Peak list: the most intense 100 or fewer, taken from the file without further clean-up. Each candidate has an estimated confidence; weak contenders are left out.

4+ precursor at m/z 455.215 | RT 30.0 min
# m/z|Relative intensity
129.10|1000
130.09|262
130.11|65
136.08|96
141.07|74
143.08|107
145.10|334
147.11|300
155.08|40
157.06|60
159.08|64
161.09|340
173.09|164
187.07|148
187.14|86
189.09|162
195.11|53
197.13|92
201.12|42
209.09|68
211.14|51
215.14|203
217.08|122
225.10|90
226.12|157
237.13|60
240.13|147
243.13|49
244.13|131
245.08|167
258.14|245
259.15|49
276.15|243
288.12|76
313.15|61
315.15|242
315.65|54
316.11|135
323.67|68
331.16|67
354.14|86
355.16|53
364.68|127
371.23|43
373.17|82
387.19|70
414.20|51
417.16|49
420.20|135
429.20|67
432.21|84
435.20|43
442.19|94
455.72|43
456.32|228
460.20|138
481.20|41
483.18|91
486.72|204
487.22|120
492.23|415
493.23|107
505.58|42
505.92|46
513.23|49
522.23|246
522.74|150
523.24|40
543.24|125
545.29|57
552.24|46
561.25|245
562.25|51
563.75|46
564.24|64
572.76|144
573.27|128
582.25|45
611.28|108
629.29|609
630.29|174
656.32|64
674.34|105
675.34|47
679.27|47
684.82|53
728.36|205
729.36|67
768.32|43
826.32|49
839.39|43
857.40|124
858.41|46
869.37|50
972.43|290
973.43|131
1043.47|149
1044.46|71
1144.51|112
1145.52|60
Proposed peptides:
1. TSDKELTADEVHSEEK (confidence 0.99)
Modified residues: none; Formula: C74H120N20O33; Theoretical neutral mass: 1816.8327 Da; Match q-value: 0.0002; Protein's organism: Marchantia polymorpha; Measured neutral mass: 1816.831 Da; Peptide ends: one end was not made by the enzyme; Stretches of unproven order: T1-S2, S13-E14
Assignments: y1-H2O 129.10, y5 629.29, y4 492.23, a2 161.09, int(TA-CO) 145.10, y1 147.11, y8 972.43, y1-NH3 130.09, y9++ 522.23, b5 561.25, y2-H2O 258.14, y2 276.15, y5++ 315.15, y6 728.36, y8++ 486.72, int(LT) 215.14, y5 M+1 630.29, int(DE) 245.08, int(TA) 173.09, b2 189.09, y9++ M+1 522.74, y9 1043.47, int(AD) 187.07, y10++ 572.76, int(SDKE) 460.20, y7-H2O++ 420.20, int(ADE) 316.11, y8 M+1 973.43, int(DK) 244.13, y6++ 364.68, b5-H2O 543.24, y7 857.40, int(SE) 217.08, y8++ M+1 487.22, y10 1144.51, y5-H2O 611.28, y4 M+1 493.23, b6 674.34, int(LT-H2O) 197.13, int(HSEE) 483.18, int(HS) 225.10, int(HSE) 354.14, int(LT-CO) 187.14, b4 432.21, int(DKE) 373.17, int(TAD) 288.12, y9 M+1 1044.46, y3-H2O 387.19, int(SDK) 331.16, y7++ 429.20, y6 M+1 729.36, y1-H2O M+1 130.11, int(AD-CO) 159.08, b6-H2O 656.32, y10-NH3++ 564.24, int(SDK-H2O) 313.15, int(VH) 237.13, y10 M+1 1145.52, y5++ M+1 315.65, int(DKE-H2O) 355.16, y12-H2O++ 684.82, b4-H2O 414.20, b5 M+1 562.25, int(TADE) 417.16, int(EL) 243.13, y9-H2O++ 513.23, y2-H2O M+1 259.15, b6 M+1 675.34, y13+++ M+1 505.92, y7 M+1 858.41, y10-H2O++ 563.75, int(KEL) 371.23, y7-H2O 839.39, y13+++ 505.58, int(DEVH) 481.20, int(TA-H2O) 155.08, y9++ M+2 523.24

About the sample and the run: Organism(s): Marchantia polymorpha. The sample was digested using trypsin. Setup: Orbitrap Exploris 480, HCD.